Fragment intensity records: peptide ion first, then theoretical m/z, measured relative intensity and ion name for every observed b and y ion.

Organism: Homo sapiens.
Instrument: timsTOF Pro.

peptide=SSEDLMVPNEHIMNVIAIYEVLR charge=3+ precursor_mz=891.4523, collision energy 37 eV
304.1139: 91 <b3>
419.1409: 97 <b4>
516.3140: 72 <y4>
532.2249: 45 <b5>
663.2654: 50 <b6>
679.3774: 49 <y5>
762.3338: 48 <b7>
792.4614: 36 <y6>
799.3529: 63 <b14^2>
848.8871: 57 <b15^2>
863.4985: 85 <y7>
940.9477: 74 <b17^2>
956.0115: 100 <y16^2>
976.5826: 59 <y8>
1005.5457: 57 <y17^2>
1071.0659: 45 <y18^2>
1075.6510: 60 <y9>
1079.0214: 88 <b19^2>
1127.6079: 85 <y19^2>
1185.1215: 76 <y20^2>
1249.6189: 41 <b22^2>
1320.7344: 77 <y11>

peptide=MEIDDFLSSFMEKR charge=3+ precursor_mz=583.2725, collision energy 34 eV
261.0904: 38 <b2>
303.2139: 40 <y2>
374.1744: 56 <b3>
563.2970: 67 <y4>
604.2283: 34 <b5>
710.3654: 53 <y5>
751.2967: 15 <b6>
797.3975: 100 <y6>
884.4294: 55 <y7>
997.5135: 66 <y8>
1259.6089: 48 <y10>

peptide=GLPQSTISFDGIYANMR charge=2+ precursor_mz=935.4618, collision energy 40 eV
420.2024: 46 <y3>
483.2562: 34 <b5>
491.2395: 100 <y4>
584.3038: 33 <b6>
654.3028: 99 <y5>
697.3879: 68 <b7>
767.3868: 71 <y6>
784.4199: 31 <b8>
824.4083: 92 <y7>
931.4883: 47 <b9>
939.4353: 41 <y8>
1046.5153: 40 <b10>
1086.5037: 54 <y9>
1173.5358: 34 <y10>
1286.6198: 21 <y11>
1474.6995: 8 <y13>

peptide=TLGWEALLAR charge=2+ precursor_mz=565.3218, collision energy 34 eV
215.1390: 33 <b2>
472.3242: 33 <y4>
543.3613: 87 <y5>
672.4039: 58 <y6>
858.4832: 9 <y7>
915.5047: 100 <y8>
1028.5887: 32 <y9>

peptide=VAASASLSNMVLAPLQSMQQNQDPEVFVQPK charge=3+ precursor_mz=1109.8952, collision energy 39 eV
244.1656: 91 <y2>
372.2242: 76 <y3>
400.2191: 27 <b5>
471.2926: 53 <y4>
472.2660: 5 <y8^2>
593.8088: 51 <y10^2>
600.3351: 13 <b7>
618.3610: 88 <y5>
650.8303: 51 <y11^2>
687.3672: 29 <b8>
714.8595: 54 <y12^2>
717.4294: 62 <y6>
778.8888: 66 <y13^2>
801.4101: 41 <b9>
844.4091: 47 <y14^2>
887.9250: 48 <y15^2>
932.4506: 41 <b10>
943.5247: 93 <y8>
951.9543: 57 <y16^2>
1031.5190: 29 <b11>
1057.0228: 100 <y18^2>
1058.5516: 60 <y9>
1092.5414: 46 <y19^2>
1144.6030: 48 <b12>
1149.0834: 53 <y20^2>
1186.6102: 31 <y10>
1198.6176: 20 <y21^2>
1215.6401: 50 <b13>
1264.1378: 73 <y22^2>
1300.6532: 13 <y11>
1312.6930: 55 <b14>
1321.1593: 40 <y23^2>
1425.7770: 33 <b15>
1428.7118: 28 <y12>
1556.7704: 54 <y13>

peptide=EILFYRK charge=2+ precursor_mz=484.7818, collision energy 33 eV
356.2180: 66 <b3>
466.2773: 57 <y3>
613.3456: 41 <y4>
726.4297: 100 <y5>
822.4509: 32 <b6>
839.5138: 45 <y6>

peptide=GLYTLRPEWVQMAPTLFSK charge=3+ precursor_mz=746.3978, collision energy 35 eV
494.2973: 76 <y4>
561.3048: 80 <y10^2>
654.3445: 11 <y11^2>
692.3978: 83 <y6>
763.4349: 56 <y7>
773.3978: 89 <b13^2>
894.4753: 100 <y8>
930.5043: 60 <b8>
952.5085: 67 <y16^2>
1022.5339: 52 <y9>
1034.0403: 83 <y17^2>
1046.0403: 86 <b18^2>
1116.5836: 62 <b9>
1215.6521: 26 <b10>

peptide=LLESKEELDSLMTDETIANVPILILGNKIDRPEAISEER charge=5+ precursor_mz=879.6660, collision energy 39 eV
572.7902: 71 <b10^2>
629.3323: 93 <b11^2>
700.3876: 63 <b6>
807.4157: 58 <y14^2>
829.4302: 63 <b7>
863.9578: 67 <y15^2>
920.4998: 47 <y16^2>
1082.1102: 53 <y19^2>
1144.5732: 45 <b10>
1188.6659: 100 <y21^2>
1257.6572: 35 <b11>

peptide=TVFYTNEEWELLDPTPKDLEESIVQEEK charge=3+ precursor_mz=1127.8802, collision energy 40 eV
348.1918: 64 <b3>
405.1980: 34 <y3>
511.2551: 36 <b4>
632.3250: 69 <y5>
871.4464: 100 <y15^2>
928.9598: 67 <y16^2>
961.4836: 44 <y8>
984.4309: 46 <b8>
1525.7209: 36 <b12>

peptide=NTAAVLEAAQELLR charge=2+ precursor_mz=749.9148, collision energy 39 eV
216.0979: 57 <b2>
358.1721: 39 <b4>
658.3882: 100 <y5>
729.4254: 35 <y6>
770.4043: 5 <b8>
800.4625: 35 <y7>
929.5051: 40 <y8>
969.5000: 10 <b10>
1042.5891: 20 <y9>
1141.6576: 39 <y10>
1211.6266: 29 <b12>
1212.6947: 37 <y11>

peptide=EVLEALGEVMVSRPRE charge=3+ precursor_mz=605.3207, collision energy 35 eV
342.2024: 39 <b3>
401.2143: 57 <y3>
471.2449: 38 <b4>
487.2660: 81 <y8^2>
551.7873: 70 <y9^2>
580.2980: 72 <y10^2>
636.8401: 100 <y11^2>
644.3475: 63 <y5>
672.3586: 88 <y12^2>
736.8799: 59 <y13^2>
743.4158: 59 <y6>
793.4219: 58 <y14^2>
842.9562: 49 <y15^2>
874.4564: 52 <y7>
1257.6395: 70 <b12>

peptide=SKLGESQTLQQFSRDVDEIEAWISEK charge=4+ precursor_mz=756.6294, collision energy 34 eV
363.1874: 54 <y3>
476.2715: 66 <y4>
488.2609: 67 <y8^2>
515.2824: 47 <b5>
602.3144: 48 <b6>
733.3879: 16 <y6>
862.4305: 44 <y7>
944.5048: 100 <b9>
976.4734: 66 <y16^2>
1024.9978: 52 <b18^2>
1081.5398: 59 <b19^2>